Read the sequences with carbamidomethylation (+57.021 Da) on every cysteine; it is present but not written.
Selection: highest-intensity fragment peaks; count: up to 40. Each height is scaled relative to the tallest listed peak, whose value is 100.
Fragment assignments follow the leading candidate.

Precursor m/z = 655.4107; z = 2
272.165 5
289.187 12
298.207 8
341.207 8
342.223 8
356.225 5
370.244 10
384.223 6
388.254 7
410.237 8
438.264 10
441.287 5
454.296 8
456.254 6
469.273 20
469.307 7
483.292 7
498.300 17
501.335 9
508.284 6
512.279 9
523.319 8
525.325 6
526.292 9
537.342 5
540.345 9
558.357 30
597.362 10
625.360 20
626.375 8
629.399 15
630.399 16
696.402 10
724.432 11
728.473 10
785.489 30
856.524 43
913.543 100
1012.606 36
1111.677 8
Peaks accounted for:
289.187 → y3 +AAK
388.254 → y4 +V
501.335 → y5 +L
558.357 → y6 +G
629.399 → y7 +A
728.473 → y8 +V
785.489 → y9 +G
856.524 → y10 +A
913.543 → y11 +G
1012.606 → y12 +V
1111.677 → y13 +V
454.296 → b5
272.165 → y3-NH3
370.244 → y4-H2O
356.225 → y8-NH3++
498.300 → y12-NH3++
597.362 → y14-NH3++
Call: VVVVGAGVAGLVAAK
Posterior probability: 99%
Modified residues: none | Formula: C60H108N16O16 | Monoisotopic mass: 1308.8129 Da | Precursor error: -4.6 ppm | Explained intensity: 63% | Protein match: L-amino-acid oxidase (Il4i1, O09046) | Protein's organism: Mus musculus | Precursor neutral mass: 1308.807 Da | Order not shown by the fragments: A13-K15

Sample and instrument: This one is from Mus musculus. Protease for the digest: trypsin. Instrument = timsTOF Pro. The software merged each recognised isotope cluster into one peak at charge 1.